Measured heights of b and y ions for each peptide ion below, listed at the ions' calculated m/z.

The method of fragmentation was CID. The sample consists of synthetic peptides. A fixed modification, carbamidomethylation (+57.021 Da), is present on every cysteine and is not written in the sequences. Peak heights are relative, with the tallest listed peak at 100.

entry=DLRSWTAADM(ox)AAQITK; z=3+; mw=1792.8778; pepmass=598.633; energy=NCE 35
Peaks
181.126,1 y3(2+)
193.113,1 b3(2+)
229.118,4 b2
245.155,1 y4(2+)
248.160,12 y2
280.674,1 y5(2+)
316.192,2 y6(2+)
361.245,16 y3
380.193,4 b6(2+)
385.219,4 b3
389.710,7 y7(2+)
415.711,9 b7(2+)
447.223,15 y8(2+)
451.230,17 b8(2+)
472.251,5 b4
482.742,20 y9(2+)
489.303,23 y4
508.743,14 b9(2+)
518.261,7 y10(2+)
560.340,45 y5
568.784,13 y11(2+)
582.261,33 b10(2+)
617.780,29 b11(2+)
631.377,25 y6
653.298,28 b12(2+)
658.331,8 b5
661.824,3 y12(2+)
705.340,3 y13(2+)
717.328,41 b13(2+)
759.378,16 b6
773.870,57 b14(2+)
778.413,13 y7
783.391,21 y14(2+)
824.393,100 b15(2+)
830.416,19 b7
839.933,6 y15(2+)
893.440,18 y8
901.453,11 b8
964.477,6 y9
1016.480,4 b9
1035.514,1 y10
1136.562,1 y11
1163.515,1 b10
1234.552,1 b11
1305.589,1 b12
1433.648,1 b13

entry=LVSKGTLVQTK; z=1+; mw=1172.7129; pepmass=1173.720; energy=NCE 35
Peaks
428.287,18 b4
475.287,7 y4
485.308,10 b5
586.356,83 b6
588.372,25 y5
689.419,13 y6
699.440,41 b7
746.441,89 y7
798.508,100 b8
874.536,27 y8
926.567,54 b9
961.568,90 y9
1027.615,31 b10
1060.636,19 y10

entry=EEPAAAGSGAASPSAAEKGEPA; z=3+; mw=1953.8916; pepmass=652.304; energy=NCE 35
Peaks
187.108,3 y2
251.137,1 y5(2+)
259.092,1 b2
316.150,1 y3
351.177,1 y7(2+)
356.145,1 b3
373.172,1 y4
386.695,1 y8(2+)
427.182,1 b4
430.211,1 y9(2+)
478.738,7 y10(2+)
498.219,1 b5
501.267,2 y5
522.254,2 y11(2+)
557.772,1 y12(2+)
569.257,3 b6
593.291,2 y13(2+)
621.802,6 y14(2+)
626.278,3 b7
630.309,8 y6
665.318,1 y15(2+)
693.828,3 y16(2+)
701.346,2 y7
713.310,1 b8
729.347,4 y17(2+)
764.866,2 y18(2+)
770.332,2 b9
772.384,1 y8
791.871,1 b18(2+)
800.384,1 y19(2+)
820.382,8 b19(2+)
841.369,1 b10
848.910,4 y20(2+)
859.416,1 y9
884.903,100 b20(2+)
912.406,2 b11
913.432,2 y21(2+)
933.429,1 b21(2+)
956.468,4 y10
999.438,2 b12
1043.500,1 y11
1096.491,1 b13
1114.537,1 y12
1183.523,1 b14
1185.575,1 y13
1254.560,1 b15
1454.639,1 b17

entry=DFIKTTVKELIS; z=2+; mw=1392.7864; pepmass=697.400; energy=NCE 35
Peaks
219.134,5 y2
263.103,27 b2
332.218,3 y3
376.187,18 b3
395.239,1 y7(2+)
403.226,1 b7(2+)
461.261,5 y4
467.274,2 b8(2+)
504.282,21 b4
509.811,13 y9(2+)
531.795,8 b9(2+)
566.353,19 y10(2+)
588.337,36 b10(2+)
589.356,20 y5
605.329,14 b5
639.887,35 y11(2+)
644.879,100 b11(2+)
688.424,94 y6
706.377,6 b6
789.472,14 y7
805.445,38 b7
890.519,51 y8
933.540,12 b8
1018.614,19 y9
1062.583,10 b9
1131.698,2 y10
1175.667,20 b10
1288.751,1 b11

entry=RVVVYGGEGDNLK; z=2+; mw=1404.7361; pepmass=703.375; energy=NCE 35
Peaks
256.177,2 b2
260.197,7 y2
338.169,1 y6(2+)
355.245,14 b3
366.214,1 b7(2+)
374.240,34 y3
395.190,1 y8(2+)
454.314,32 b4
459.246,2 b9(2+)
489.267,3 y4
516.759,4 b10(2+)
526.256,1 y10(2+)
546.288,33 y5
573.781,15 b11(2+)
575.791,1 y11(2+)
617.377,42 b5
625.325,2 y12(2+)
630.323,35 b12(2+)
674.398,18 b6
675.331,14 y6
731.420,16 b7
732.352,9 y7
789.374,21 y8
860.462,57 b8
917.484,13 b9
952.437,19 y9
1032.511,100 b10
1051.505,10 y10
1146.554,56 b11
1150.574,4 y11
1249.642,9 y12
1259.638,59 b12

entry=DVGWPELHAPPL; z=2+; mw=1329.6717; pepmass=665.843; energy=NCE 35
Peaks
215.103,2 b2
229.155,3 y2
272.124,3 b3
324.197,1 y6(2+)
326.207,5 y3
388.719,1 y7(2+)
397.245,1 y4
437.245,5 y8(2+)
458.203,32 b4
467.725,1 b8(2+)
503.243,1 b9(2+)
530.285,5 y9(2+)
534.303,3 y5
551.769,2 b10(2+)
555.256,1 b5
558.795,11 y10(2+)
600.296,4 b11(2+)
608.330,2 y11(2+)
647.388,4 y6
684.299,1 b6
776.430,1 y7
797.383,2 b7
873.483,100 y8
934.442,2 b8
1005.479,6 b9
1059.562,1 y9
1102.532,4 b10
1116.584,5 y10
1199.584,1 b11
1215.652,1 y11

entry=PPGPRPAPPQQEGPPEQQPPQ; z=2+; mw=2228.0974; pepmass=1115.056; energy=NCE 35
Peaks
341.182,73 y3
349.187,1 b4
469.241,6 y4
505.288,10 b5
562.304,4 b11(2+)
597.299,3 y5
602.341,4 b6
626.825,1 b12(2+)
655.336,3 b13(2+)
673.378,47 b7
703.862,2 b14(2+)
726.342,2 y6
770.431,5 b8
816.910,11 b16(2+)
823.394,6 y7
867.484,4 b9
920.447,55 y8
940.966,2 y17(2+)
977.469,46 y9
989.492,16 y18(2+)
995.542,24 b10
1042.021,18 b20(2+)
1066.530,39 y20(2+)
1106.511,62 y10
1123.601,13 b11
1234.570,6 y11
1252.643,90 b12
1309.665,55 b13
1362.628,2 y12
1406.718,6 b14
1459.681,5 y13
1503.770,1 b15
1556.734,52 y14
1627.771,1 y15
1632.813,31 b16
1724.824,9 y16
1760.871,21 b17
1880.925,1 y17
1888.930,100 b18
1977.978,1 y18

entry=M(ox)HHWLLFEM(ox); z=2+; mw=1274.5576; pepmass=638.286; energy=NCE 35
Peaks
285.102,6 b2
295.096,24 y2
361.166,1 b5(2+)
417.708,4 b6(2+)
422.160,8 b3
442.164,68 y3
491.242,15 b7(2+)
496.239,1 y7(2+)
555.248,97 y4
555.763,97 b8(2+)
564.768,2 y8(2+)
608.240,15 b4
668.332,8 y5
721.324,52 b5
834.408,100 b6
854.412,7 y6
981.476,66 b7
991.471,8 y7
1110.519,40 b8
1128.530,1 y8

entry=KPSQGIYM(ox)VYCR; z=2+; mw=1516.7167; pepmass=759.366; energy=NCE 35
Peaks
226.155,12 b2
313.187,5 b3
335.150,5 y2
441.246,5 b4
454.194,6 y6(2+)
461.229,1 b8(2+)
498.213,20 y3
498.267,20 b5
539.246,1 y8(2+)
592.294,1 b10(2+)
597.281,13 y4
603.276,3 y9(2+)
611.351,17 b6
646.792,5 y10(2+)
672.310,2 b11(2+)
695.318,100 y11(2+)
744.317,14 y5
774.414,6 b7
907.380,39 y6
921.450,3 b8
1020.464,17 y7
1020.518,17 b9
1077.486,29 y8
1183.582,5 b10
1205.544,27 y9
1292.576,40 y10
1343.612,7 b11
1389.629,15 y11

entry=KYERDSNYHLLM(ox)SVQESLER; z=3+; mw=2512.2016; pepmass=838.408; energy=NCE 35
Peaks
289.158,5 b4(2+)
292.166,3 b2
304.162,9 y2
317.164,3 y5(2+)
381.193,3 y6(2+)
390.188,4 b6(2+)
417.246,17 y3
421.208,7 b3
447.209,5 b7(2+)
474.243,7 y8(2+)
504.278,25 y4
577.309,15 b4
597.270,70 b9(2+)
604.303,10 y10(2+)
633.320,49 y5
653.812,96 b10(2+)
692.336,50 b5
710.354,100 b11(2+)
729.375,58 y12(2+)
761.379,64 y6
779.368,33 b6
783.872,50 b12(2+)
810.906,97 y13(2+)
827.388,61 b13(2+)
860.447,27 y7
867.928,20 y14(2+)
876.922,19 b14(2+)
893.411,22 b7
911.444,68 y15(2+)
940.952,29 b15(2+)
947.479,65 y8
968.957,15 y16(2+)
1005.473,42 b16(2+)
1056.474,39 b8
1094.515,71 y9
1105.531,19 b18(2+)
1111.529,7 y18(2+)
1170.052,16 b19(2+)
1193.061,36 y19(2+)
1193.533,32 b9
1207.599,51 y10
1306.617,7 b10
1320.683,27 y11
1419.702,9 b11
1457.742,3 y12
1566.737,1 b12
1821.880,2 y15